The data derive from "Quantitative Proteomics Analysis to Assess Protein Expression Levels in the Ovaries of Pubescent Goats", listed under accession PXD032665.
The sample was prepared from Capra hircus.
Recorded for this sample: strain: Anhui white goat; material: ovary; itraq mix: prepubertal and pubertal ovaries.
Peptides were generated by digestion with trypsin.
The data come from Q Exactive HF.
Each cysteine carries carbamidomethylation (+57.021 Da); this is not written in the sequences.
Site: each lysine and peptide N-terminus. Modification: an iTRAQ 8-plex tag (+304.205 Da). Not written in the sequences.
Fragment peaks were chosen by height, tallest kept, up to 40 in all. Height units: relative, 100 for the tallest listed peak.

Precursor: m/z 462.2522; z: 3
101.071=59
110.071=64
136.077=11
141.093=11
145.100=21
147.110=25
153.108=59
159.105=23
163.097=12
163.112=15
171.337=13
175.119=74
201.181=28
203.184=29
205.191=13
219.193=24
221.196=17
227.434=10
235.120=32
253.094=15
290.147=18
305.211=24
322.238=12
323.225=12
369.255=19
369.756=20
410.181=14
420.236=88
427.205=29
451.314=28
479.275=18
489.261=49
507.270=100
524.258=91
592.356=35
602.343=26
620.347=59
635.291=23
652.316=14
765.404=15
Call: DSLIQPHDR
Match confidence: near certain
Mods: only the fixed ones; Mass error: -4.7 ppm; Share of listed intensity explained: 68%; Cleavages seen: 8 of 8; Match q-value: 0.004; Stretches of unproven order: none
Ions assigned:
y1: 175.119
y2: 290.147
y3: 427.205
y4: 524.258
y5: 652.316
y6: 765.404
b1: 420.236
b2: 507.270
b3: 620.347
y3-NH3: 410.181
y5-NH3: 635.291
b2-H2O: 489.261
b3-H2O: 602.343
a2: 479.275
a3: 592.356
internal PH: 235.120
internal HD: 253.094
immonium Q: 101.071
immonium H: 110.071
whole tag: 305.211